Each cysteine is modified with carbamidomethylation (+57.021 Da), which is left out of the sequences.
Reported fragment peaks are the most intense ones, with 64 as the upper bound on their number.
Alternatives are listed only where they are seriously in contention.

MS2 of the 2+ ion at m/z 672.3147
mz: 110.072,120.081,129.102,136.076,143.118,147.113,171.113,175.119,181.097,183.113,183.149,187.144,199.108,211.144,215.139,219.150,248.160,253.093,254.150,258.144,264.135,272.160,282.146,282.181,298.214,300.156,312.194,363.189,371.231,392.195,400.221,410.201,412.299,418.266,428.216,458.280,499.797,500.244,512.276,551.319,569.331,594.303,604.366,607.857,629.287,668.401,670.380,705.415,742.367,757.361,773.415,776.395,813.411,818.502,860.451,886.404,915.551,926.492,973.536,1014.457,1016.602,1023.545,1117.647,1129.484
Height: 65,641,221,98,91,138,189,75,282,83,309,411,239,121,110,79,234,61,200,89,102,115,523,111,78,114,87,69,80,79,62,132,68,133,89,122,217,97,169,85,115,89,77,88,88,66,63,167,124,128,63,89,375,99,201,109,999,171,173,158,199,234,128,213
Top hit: TLDGAEYTFNGR
Posterior probability: 99%
Mods: none
Intensity explained: 19%
Backbone bonds with an ion: 6 of 11
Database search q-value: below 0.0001
Protein match: Mucin-like protein (DPMN_193919, A0A9D3Y1T6)
Measured neutral mass: 1342.615 Da
Explained peaks: {"y1": 175.119, "y5": 594.303, "y6": 757.361, "y7": 886.404, "y9": 1014.457, "y10": 1129.484, "b2": 215.139, "a2": 187.144, "imm. F": 120.081, "imm. Y": 136.076}
Likely also present: GDFPIALEHDTK, 2+, precursor 671.83. Ions: y1 147.113, y2 248.160, y3 363.189, y4 500.244, y5 629.287, y6 742.367, y7 813.411, y8 926.492, y9 1023.545

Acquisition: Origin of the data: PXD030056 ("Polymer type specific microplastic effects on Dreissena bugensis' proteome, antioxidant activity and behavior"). Biological source: Dreissena rostriformis bugensis. The sample was digested using trypsin. The instrument was Q Exactive HF-X.